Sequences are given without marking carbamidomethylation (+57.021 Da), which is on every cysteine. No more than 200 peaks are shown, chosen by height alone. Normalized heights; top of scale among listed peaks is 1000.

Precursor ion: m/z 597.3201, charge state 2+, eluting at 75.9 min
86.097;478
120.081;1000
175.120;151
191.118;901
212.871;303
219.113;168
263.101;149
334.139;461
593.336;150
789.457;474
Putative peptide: AFDAPVALAYR
Confidence in the match: 99%
Modifications: none
Elemental formula: C56H84N14O15
Precursor error: +1.3 ppm
Explained intensity: 93%
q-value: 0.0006
Order taken from the database: A1-F2, P5-V6, A7-Y10
What each peak is: imm. F 120.08 | a2 191.12 | imm. L/I 86.10 | y7 789.46 | b3 334.14 | b2 219.11 | y1 175.12 | y5 593.34 | internal FD 263.10

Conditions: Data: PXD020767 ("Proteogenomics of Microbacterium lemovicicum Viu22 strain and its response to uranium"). The sample was sourced from Microbacterium sp. LEw-1055. Sample conditions: strain: Viu22. Proteolytic enzyme: trypsin. Spectrometer: Q Exactive HF.